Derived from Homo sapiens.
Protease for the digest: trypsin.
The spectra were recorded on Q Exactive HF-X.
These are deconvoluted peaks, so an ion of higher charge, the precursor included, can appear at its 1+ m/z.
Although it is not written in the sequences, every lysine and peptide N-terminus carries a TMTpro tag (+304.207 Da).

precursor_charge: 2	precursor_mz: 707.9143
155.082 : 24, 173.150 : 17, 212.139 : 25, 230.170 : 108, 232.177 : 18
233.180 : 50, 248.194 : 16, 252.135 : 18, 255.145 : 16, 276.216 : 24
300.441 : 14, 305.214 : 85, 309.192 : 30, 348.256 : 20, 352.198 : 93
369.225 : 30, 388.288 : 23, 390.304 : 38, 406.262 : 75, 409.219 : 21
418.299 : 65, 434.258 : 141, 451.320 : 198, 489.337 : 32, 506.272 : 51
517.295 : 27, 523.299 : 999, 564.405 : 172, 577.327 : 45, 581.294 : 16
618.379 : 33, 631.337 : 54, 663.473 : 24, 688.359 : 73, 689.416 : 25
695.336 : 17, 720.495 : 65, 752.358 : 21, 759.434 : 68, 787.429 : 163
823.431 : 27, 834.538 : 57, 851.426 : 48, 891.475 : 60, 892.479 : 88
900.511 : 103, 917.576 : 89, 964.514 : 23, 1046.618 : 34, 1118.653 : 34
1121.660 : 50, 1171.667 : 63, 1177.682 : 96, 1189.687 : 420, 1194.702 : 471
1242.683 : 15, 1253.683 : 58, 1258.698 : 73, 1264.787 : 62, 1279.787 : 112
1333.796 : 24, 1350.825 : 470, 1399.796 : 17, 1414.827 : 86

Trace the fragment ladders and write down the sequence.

A precursor at m/z 707.9143 with charge 2+ means a neutral mass of 1413.814 Da.

y ions, from the C-terminus, starting at water plus a proton (19.018):
y1 451.320: +432.302 = K(+304.21)
y2 564.405: +113.085 = L/I
y3 663.473: +99.068 = V
y4 720.495: +57.022 = G
y5 834.538: +114.043 = N
From the last y ion to the intact peptide (MH+): 580.28 = a gap (could be E + M(+15.99), after taking off the terminal +304.21, in either order)

b ladder, read from the N-terminal end, beginning with a proton (1.007):
b1 434.258: +433.251 = E with the terminal +304.21
b2 581.294: +147.036 = M(+15.99)
b3 695.336: +114.042 = N
b4 752.358: +57.022 = G
b5 851.426: +99.068 = V
b6 964.514: +113.088 = L/I
Mass difference, last b ion to MH+ minus H2O: 432.30 = K(+304.21)

The assignment is EM[+15.9949]NGVLK, and calculation gives its mass as 1413.815 Da. The ladders do not distinguish L from I.

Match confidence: very high
Ion assignments:
451.320,y1
564.405,y2
663.473,y3
720.495,y4
834.538,y5
434.258,b1
581.294,b2
695.336,b3
752.358,b4
851.426,b5
964.514,b6
917.576,y6-CH4SO
517.295,b2-CH4SO
631.337,b3-CH4SO
688.359,b4-CH4SO
787.429,b5-CH4SO
900.511,b6-CH4SO
406.262,a1
823.431,a5
1414.827,prec
305.214,cleaved tag